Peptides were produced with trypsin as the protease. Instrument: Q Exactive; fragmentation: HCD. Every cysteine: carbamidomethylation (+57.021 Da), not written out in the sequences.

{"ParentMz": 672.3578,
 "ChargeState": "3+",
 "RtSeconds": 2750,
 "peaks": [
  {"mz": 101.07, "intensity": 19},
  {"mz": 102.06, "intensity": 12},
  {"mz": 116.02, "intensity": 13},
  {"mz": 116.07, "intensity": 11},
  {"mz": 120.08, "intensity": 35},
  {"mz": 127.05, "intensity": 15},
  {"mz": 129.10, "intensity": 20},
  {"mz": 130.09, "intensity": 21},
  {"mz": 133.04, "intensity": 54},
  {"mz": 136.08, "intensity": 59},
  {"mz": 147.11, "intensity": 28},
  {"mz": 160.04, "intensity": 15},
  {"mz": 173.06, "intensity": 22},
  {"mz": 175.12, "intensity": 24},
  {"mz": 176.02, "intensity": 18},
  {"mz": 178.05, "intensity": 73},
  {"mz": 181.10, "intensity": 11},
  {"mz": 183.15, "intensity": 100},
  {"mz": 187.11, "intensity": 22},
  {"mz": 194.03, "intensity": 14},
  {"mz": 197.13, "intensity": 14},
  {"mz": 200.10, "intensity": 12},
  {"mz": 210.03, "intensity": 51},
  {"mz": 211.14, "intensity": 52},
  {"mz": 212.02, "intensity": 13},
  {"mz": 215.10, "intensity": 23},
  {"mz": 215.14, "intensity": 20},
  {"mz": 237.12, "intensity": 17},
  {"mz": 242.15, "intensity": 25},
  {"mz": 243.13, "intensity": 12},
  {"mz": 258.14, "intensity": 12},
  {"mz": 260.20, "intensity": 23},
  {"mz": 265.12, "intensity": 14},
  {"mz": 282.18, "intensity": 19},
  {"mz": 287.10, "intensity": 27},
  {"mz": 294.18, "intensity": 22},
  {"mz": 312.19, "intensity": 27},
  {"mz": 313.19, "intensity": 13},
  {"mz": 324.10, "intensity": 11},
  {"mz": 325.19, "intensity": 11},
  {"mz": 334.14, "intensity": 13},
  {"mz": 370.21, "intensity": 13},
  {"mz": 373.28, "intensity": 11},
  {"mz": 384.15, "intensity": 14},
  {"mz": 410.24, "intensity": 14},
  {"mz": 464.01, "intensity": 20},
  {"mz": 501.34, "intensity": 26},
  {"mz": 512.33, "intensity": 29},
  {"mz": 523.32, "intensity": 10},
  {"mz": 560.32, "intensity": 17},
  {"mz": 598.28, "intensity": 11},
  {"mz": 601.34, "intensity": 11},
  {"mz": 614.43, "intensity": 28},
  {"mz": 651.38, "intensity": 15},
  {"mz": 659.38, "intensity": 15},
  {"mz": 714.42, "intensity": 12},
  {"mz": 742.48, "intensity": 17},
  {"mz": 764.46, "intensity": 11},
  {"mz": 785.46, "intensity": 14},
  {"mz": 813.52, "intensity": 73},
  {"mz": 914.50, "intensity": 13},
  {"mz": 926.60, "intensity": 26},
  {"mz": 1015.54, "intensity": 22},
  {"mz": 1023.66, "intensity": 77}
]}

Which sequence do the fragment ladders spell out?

The precursor sits at m/z 672.3578 with charge 3+, so the neutral mass is 2014.052 Da.

From the C-terminus, the y series, with water plus one proton (19.018) as its origin:
y1 147.11: +128.09 = K
y2 260.20: +113.09 = L/I
y3 373.28: +113.08 = L/I
y4 501.34: +128.06 = Q
y5 614.43: +113.09 = L/I
y6 742.48: +128.05 = Q
y7 813.52: +71.04 = A
y8 926.60: +113.08 = L/I
y9 1023.66: +97.06 = P
Spacing between the final y ion and MH+: 991.40 = residues left unassigned

Series: b; read from: N-terminus; start: a proton (1.007):
b2 173.06: +172.05 = possibly D + G
b3 287.10: +114.04 = N
b4 384.15: +97.05 = P
b6 598.28: +214.13 = possibly L/I + T

b 598.28 plus y 1023.66 differs from the neutral mass plus two protons by 394.13 = residues left unassigned

Together the steps give [172.05 Da]NP[214.13 Da][394.13 Da]PLAQLQLLK, with each open stretch written as its mass. Each L may be isoleucine.

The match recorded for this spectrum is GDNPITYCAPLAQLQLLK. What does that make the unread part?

GD weighs 172.048, for the gap of 172.05.
IT weighs 214.132, for the gap of 214.13.
YC(+57.02)A weighs 394.131, for the gap of 394.13.
Whole peptide: calculated 2014.056 Da, measured 2014.052.

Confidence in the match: near certain, 99%
Peak labels:
101.07,imm Q
129.10,y1-H2O
130.09,y1-NH3
133.04,imm C(cam)
136.08,imm Y
147.11,y1
173.06,b2
260.20,y2
282.18,int. APL
287.10,b3
294.18,int. PIT-H2O
312.19,int. PIT
313.19,int. LAQ
325.19,int. NPI
370.21,int. QLQ
373.28,y3
384.15,b4
410.24,int. PLAQ
501.34,y4
512.33,y9++
523.32,int. PLAQL
598.28,b6
614.43,y5
651.38,int. PLAQLQ
742.48,y6
813.52,y7
926.60,y8
1023.66,y9